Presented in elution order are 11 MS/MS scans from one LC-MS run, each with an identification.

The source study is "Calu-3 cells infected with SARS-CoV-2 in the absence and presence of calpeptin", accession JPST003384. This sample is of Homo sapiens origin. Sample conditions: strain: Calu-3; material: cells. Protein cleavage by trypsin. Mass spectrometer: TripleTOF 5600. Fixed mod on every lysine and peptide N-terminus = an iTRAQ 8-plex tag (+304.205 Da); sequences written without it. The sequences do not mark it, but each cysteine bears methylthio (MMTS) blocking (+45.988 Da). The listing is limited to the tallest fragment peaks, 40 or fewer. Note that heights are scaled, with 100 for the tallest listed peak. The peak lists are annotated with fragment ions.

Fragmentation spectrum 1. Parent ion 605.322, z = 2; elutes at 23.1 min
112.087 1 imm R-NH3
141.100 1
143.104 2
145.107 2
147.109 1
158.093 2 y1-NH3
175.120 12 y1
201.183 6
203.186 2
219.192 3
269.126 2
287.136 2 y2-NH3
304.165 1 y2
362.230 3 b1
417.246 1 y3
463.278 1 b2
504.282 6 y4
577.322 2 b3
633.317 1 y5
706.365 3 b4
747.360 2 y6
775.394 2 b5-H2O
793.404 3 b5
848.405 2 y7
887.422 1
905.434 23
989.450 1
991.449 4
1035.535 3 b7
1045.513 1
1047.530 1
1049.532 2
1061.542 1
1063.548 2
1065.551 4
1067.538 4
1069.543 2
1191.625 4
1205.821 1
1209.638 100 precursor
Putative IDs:
  GTNESLER (prob. 99%)
Calculated mass: 1208.6304 Da; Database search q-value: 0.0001

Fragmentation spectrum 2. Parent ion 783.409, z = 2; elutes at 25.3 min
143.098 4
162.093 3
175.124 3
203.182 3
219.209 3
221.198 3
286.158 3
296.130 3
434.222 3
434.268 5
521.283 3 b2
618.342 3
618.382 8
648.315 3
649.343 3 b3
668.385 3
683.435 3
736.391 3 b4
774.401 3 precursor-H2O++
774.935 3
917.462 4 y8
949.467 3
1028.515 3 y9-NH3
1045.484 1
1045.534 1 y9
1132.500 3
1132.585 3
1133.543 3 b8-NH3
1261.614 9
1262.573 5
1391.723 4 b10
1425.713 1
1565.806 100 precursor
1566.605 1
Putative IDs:
  ESQSPDTTIQR (prob. 90%)
Calculated mass: 1564.8000 Da; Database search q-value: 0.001

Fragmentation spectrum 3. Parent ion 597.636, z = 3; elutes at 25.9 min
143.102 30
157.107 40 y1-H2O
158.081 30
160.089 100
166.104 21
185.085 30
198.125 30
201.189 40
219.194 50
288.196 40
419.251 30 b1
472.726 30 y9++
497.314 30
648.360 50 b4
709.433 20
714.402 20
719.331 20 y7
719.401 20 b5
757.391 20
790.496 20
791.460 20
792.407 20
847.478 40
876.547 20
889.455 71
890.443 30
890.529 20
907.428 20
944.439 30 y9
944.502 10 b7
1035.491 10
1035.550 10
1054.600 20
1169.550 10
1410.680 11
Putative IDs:
  NTAGAQPQDDSIGGR (prob. 90%)
Calculated mass: 1789.8862 Da; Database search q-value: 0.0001

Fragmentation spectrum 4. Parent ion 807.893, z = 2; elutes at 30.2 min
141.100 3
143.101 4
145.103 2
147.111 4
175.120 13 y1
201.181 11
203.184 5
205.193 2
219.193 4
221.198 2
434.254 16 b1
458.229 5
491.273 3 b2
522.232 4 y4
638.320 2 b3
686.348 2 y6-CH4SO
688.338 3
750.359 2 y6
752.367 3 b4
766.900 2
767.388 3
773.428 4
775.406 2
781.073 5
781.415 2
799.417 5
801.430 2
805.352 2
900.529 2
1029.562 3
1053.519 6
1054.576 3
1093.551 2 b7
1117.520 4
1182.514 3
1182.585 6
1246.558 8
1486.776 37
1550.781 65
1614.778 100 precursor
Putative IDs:
  EGM(ox)NIVEAM(ox)ER (prob. 90%)
Calculated mass: 1613.7696 Da; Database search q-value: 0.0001

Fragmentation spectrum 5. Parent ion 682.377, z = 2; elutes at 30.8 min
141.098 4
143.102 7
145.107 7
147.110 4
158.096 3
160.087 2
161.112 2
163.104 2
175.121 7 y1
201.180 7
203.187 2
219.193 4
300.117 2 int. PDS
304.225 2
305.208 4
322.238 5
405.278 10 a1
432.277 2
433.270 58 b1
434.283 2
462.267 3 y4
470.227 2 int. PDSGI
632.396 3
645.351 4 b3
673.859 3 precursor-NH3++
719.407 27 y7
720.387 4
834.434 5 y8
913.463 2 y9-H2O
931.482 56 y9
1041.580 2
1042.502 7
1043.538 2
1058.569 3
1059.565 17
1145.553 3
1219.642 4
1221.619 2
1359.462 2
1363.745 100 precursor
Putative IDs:
  QPDSGISSIR (prob. 99%)
Calculated mass: 1362.7410 Da; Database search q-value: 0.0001

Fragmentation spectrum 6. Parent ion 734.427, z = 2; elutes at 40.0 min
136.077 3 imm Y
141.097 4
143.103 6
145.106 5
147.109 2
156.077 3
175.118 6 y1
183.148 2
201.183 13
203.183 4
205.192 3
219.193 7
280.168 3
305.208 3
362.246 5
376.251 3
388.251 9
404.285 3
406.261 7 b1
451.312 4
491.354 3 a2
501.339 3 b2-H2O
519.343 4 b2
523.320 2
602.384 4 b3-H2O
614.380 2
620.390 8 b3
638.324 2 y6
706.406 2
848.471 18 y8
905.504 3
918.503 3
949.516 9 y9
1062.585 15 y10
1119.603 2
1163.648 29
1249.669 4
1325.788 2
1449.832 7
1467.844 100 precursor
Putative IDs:
  TLTPISAAYAR (prob. 99%)
Calculated mass: 1466.8400 Da; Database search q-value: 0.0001

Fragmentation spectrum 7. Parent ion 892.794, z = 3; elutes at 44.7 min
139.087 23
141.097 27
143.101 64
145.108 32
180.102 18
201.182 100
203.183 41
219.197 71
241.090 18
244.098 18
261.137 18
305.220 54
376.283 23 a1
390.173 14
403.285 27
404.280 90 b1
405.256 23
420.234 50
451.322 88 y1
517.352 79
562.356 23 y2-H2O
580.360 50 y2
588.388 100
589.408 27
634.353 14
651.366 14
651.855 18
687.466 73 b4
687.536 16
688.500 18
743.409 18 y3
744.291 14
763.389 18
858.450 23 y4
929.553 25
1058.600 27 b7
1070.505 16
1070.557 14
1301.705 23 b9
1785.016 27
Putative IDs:
  VLAVNQENEQLM(ox)EDYEK (prob. 99%)
Calculated mass: 2675.3574 Da; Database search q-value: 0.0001

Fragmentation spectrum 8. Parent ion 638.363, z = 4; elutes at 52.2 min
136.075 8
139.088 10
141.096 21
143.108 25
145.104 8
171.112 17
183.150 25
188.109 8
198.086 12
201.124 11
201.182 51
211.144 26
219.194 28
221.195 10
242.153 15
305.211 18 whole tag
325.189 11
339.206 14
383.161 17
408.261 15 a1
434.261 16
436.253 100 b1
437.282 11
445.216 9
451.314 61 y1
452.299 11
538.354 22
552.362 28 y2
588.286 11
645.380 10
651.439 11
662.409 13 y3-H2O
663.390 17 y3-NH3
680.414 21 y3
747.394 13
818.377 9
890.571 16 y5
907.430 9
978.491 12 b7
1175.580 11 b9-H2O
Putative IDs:
  MPSESAAQSLAVALPLQTK (prob. 90%)
Calculated mass: 2549.4348 Da; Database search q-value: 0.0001

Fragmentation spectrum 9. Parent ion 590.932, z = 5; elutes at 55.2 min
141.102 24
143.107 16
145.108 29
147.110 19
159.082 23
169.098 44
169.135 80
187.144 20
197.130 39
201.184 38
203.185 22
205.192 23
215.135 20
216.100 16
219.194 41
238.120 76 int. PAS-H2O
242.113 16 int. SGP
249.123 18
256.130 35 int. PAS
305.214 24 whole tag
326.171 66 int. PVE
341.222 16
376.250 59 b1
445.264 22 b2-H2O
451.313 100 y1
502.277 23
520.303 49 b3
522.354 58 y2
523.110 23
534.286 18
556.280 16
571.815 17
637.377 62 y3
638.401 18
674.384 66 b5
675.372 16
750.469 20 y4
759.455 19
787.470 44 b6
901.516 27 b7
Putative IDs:
  ASGPGLNTTGVPASLPVEFTIDAK (prob. 90%)
Calculated mass: 2949.6273 Da; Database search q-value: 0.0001

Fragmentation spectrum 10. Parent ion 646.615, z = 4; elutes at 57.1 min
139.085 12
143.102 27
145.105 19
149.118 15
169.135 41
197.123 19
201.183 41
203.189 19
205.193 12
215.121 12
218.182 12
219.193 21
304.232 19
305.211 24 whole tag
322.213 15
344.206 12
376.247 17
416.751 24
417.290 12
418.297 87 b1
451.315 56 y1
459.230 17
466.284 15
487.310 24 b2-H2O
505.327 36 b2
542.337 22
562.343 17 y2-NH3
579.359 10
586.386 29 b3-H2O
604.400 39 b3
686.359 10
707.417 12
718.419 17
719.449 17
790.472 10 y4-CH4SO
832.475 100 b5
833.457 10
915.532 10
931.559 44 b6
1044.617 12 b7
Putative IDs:
  ISVNNVLPVFDNLM(ox)QQK (prob. 90%)
Calculated mass: 2582.4352 Da; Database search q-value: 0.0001

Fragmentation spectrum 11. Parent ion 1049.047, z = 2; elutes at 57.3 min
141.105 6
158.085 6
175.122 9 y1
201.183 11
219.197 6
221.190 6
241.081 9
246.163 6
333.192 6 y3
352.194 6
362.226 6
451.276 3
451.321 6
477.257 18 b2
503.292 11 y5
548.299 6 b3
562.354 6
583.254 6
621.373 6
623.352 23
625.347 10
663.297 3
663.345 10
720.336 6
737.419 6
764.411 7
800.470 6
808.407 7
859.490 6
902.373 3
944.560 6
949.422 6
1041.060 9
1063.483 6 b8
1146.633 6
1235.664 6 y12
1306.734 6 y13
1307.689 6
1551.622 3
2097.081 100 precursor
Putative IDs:
  GDADQASNILASFGLSAR (prob. 90%)
Calculated mass: 2096.0805 Da; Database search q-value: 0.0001